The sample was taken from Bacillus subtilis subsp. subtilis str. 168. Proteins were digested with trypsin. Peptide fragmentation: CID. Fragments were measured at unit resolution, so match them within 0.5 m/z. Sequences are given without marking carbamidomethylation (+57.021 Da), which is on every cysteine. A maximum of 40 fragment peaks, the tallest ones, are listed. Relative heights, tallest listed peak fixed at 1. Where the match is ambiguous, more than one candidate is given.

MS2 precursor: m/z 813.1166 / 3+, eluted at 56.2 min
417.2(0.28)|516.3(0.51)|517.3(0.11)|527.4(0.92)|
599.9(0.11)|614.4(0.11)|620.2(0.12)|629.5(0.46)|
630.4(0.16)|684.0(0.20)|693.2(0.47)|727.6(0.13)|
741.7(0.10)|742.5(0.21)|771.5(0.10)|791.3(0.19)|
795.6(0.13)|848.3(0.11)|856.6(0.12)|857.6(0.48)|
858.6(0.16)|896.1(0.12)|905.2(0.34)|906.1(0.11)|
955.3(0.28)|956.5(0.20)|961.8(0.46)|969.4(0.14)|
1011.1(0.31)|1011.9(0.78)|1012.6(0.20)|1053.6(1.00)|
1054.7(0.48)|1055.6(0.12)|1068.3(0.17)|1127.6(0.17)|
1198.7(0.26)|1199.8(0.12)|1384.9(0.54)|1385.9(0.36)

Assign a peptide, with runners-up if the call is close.
* SAGSIIELDKLAGEPVDILVNQR, 99%

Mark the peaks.
y3 (417.2), y4 (516.3), y5 (629.5), y6 (742.5), y7 (857.6), y9 (1053.6), y9^2 (527.4), y17^2 (955.3), y18^2 (1011.9), b8 (771.5), b11 (1127.6), b12 (1198.7), b12^2 (599.9), b14 (1384.9), b14^2 (693.2), b16^2 (791.3), b17^2 (848.3), b18^2 (905.2), b19^2 (961.8), b20^2 (1011.1), b14-H2O^2 (684.0), b18-H2O^2 (896.1), y11^2 or b13-NH3^2 (620.2), b15^2 or y20^3 (741.7), y19^2 or b21^2 (1068.3), y4 isotope (517.3), y7 isotope (858.6), y9 isotope (1054.7), b12 isotope (1199.8), b14 isotope (1385.9)